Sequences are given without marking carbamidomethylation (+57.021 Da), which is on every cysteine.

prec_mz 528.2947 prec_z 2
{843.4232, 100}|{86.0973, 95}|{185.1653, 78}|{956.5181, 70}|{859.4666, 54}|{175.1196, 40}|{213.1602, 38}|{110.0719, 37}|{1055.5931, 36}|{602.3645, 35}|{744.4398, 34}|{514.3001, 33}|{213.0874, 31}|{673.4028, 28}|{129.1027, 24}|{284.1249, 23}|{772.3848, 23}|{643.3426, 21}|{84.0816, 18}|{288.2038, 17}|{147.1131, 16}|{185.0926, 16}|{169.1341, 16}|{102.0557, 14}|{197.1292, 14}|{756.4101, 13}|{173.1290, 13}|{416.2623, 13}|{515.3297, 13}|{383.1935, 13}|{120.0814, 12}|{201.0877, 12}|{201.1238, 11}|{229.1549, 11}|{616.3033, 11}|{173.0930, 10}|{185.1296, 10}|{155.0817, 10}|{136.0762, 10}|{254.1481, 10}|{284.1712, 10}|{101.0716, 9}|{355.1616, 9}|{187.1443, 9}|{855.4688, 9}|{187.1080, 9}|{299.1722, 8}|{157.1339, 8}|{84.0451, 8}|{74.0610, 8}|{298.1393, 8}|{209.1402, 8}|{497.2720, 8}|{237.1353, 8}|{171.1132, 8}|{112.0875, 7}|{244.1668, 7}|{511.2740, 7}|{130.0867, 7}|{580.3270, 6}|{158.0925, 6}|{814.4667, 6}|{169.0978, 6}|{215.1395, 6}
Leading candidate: VPDAASVAAVR [secure, 99%]
Modified residues: none
Matched intensity: 32%
Backbone bonds with an ion: 8 of 10
From protein: L-cysteine desulfhydrase Cds1 (sbnA5, A0ABY3ZB60)
Measured neutral mass: 1054.575 Da
Residues the ladder does not order: A8-V10
Labelled peaks:
{843.4232, 100} "?"|{86.0973, 95} "?"|{185.1653, 78} "?"|{956.5181, 70} "y_10"|{859.4666, 54} "y_9"|{175.1196, 40} "y_1"|{213.1602, 38} "?"|{110.0719, 37} "?"|{1055.5931, 36} "prec"|{602.3645, 35} "y_6"|{744.4398, 34} "y_8"|{514.3001, 33} "?"|{213.0874, 31} "?"|{673.4028, 28} "y_7"|{129.1027, 24} "?"|{284.1249, 23} "internal PDA"|{772.3848, 23} "?"|{643.3426, 21} "?"|{84.0816, 18} "?"|{288.2038, 17} "?"|{147.1131, 16} "?"|{185.0926, 16} "?"|{169.1341, 16} "a_2"|{102.0557, 14} "?"|{197.1292, 14} "b_2"|{756.4101, 13} "?"|{173.1290, 13} "?"|{416.2623, 13} "y_4"|{515.3297, 13} "y_5"|{383.1935, 13} "b_4"|{120.0814, 12} "?"|{201.0877, 12} "?"|{201.1238, 11} "?"|{229.1549, 11} "?"|{616.3033, 11} "?"|{173.0930, 10} "?"|{185.1296, 10} "?"|{155.0817, 10} "?"|{136.0762, 10} "?"|{254.1481, 10} "?"|{284.1712, 10} "?"|{101.0716, 9} "?"|{355.1616, 9} "internal PDAA"|{187.1443, 9} "?"|{855.4688, 9} "?"|{187.1080, 9} "?"|{299.1722, 8} "?"|{157.1339, 8} "?"|{84.0451, 8} "?"|{74.0610, 8} "?"|{298.1393, 8} "?"|{209.1402, 8} "?"|{497.2720, 8} "?"|{237.1353, 8} "?"|{171.1132, 8} "?"|{112.0875, 7} "imm. R-NH3"|{244.1668, 7} "?"|{511.2740, 7} "?"|{130.0867, 7} "?"|{580.3270, 6} "?"|{158.0925, 6} "y_1-NH3"|{814.4667, 6} "?"|{169.0978, 6} "?"|{215.1395, 6} "?"

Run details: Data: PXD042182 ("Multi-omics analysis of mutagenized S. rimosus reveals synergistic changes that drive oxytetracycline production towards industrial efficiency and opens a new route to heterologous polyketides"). The sample was prepared from Streptomyces rimosus subsp. rimosus. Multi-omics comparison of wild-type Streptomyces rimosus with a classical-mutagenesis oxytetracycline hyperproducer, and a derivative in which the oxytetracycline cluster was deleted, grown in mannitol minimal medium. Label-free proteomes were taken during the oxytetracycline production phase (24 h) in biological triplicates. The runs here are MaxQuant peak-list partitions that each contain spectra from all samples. The sample: material: cells. Digested with trypsin. Measured on Q Exactive HF. Fragments with a clear isotope pattern were recalculated as singly charged ions.